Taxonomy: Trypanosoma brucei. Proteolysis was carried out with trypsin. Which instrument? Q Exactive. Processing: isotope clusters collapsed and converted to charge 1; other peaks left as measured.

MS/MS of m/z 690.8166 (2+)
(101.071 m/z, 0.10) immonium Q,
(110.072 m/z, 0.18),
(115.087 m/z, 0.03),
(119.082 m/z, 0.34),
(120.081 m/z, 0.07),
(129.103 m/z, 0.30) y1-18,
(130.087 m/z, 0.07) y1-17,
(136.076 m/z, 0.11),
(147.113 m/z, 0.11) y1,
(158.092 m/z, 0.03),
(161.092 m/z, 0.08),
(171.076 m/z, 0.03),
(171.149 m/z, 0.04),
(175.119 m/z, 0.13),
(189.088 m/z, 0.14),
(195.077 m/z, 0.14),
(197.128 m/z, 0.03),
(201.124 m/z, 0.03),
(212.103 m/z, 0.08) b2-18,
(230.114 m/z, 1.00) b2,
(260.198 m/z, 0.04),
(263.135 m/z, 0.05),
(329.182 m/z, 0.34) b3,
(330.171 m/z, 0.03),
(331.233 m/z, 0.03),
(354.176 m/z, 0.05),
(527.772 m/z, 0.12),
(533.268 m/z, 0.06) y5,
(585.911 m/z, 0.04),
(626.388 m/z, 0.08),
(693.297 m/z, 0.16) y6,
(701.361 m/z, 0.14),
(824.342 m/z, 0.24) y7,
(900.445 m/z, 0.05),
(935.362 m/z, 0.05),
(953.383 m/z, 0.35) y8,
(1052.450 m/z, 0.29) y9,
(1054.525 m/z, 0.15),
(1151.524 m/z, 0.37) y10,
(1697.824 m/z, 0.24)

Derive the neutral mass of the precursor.
Take the m/z, subtract 1.00728, multiply what remains by 2, and you get 1379.619 Da.

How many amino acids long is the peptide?
12 residues.

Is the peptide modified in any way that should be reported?
Yes. Modification(s): carbamidomethylation on C7.

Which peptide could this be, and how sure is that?
TQVVEMC(cam)GSQNK
Confidence in the match: 99%
Other possibilities: n/a

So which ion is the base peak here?
The signal at m/z 230.114 is annotated b2: the first 2 residues (TQ), charge 1+.

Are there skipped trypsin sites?
Missed sites: 0.

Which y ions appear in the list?
y1, y5, y6, y7, y8, y9 and y10.